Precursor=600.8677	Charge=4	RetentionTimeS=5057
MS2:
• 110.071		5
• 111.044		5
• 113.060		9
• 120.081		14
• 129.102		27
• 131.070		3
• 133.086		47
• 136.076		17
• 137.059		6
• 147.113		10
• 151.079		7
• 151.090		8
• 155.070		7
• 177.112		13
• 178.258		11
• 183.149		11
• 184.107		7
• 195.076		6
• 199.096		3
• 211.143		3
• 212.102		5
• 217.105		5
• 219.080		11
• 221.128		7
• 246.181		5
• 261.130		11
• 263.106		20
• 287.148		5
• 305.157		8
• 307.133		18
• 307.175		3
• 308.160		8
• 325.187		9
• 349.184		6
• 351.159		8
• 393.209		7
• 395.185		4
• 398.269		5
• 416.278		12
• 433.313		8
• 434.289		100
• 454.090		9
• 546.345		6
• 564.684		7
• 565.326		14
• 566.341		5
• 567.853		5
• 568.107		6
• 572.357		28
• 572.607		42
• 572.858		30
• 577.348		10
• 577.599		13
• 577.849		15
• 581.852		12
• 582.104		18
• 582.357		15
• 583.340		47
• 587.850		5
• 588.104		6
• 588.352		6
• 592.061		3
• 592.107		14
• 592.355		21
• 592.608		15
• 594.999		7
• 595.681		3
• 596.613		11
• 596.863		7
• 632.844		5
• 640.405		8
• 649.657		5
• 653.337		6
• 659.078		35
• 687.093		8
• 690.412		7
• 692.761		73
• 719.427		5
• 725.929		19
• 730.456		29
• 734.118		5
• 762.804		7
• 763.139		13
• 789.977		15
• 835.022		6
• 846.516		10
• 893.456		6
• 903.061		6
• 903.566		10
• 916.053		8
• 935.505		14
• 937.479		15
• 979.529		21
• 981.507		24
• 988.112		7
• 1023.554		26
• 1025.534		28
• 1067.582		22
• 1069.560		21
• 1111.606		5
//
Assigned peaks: y18+++ (692.761), y20++++ iso1 (572.607), y17+++ (659.078), y20++++ iso2 (572.858), y19+++ (730.456), y20++++ (572.357), y1-H2O+ (129.102), y12++ (725.929), Imm-Y (136.076), y13++ (789.977), Imm-F (120.081), y20+++ iso1 (763.139), parent-NH3++++ (596.613), y1+ (147.113), y14++ (846.516), y15++ iso1 (903.566), b3+ (325.187), b3-NH3+ (308.160), y11++ (690.412), a2+ (184.107), y20+++ (762.804), parent-NH3++++ iso1 (596.863), y14+++ (564.684), y17++ (988.112), y15++ (903.061), b2-NH3+ (195.076), b2+ (212.102), y2+ (246.181), b3-H2O+ (307.175)
Top candidate: NPLTGIILKAAKRFQINIYVK 0.99
PTMs: none
Calculated mass: 2399.4417 Da
Precursor error: +0.0 ppm
Bonds covered: 11 of 20
Organism: Homo sapiens

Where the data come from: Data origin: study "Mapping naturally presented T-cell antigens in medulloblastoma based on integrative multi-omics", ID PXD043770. Sampled organism(s): Homo sapiens. Was there a digestion step? No, the peptides were measured without protease treatment. The instrument was Orbitrap Fusion Lumos, and the fragmentation method was HCD.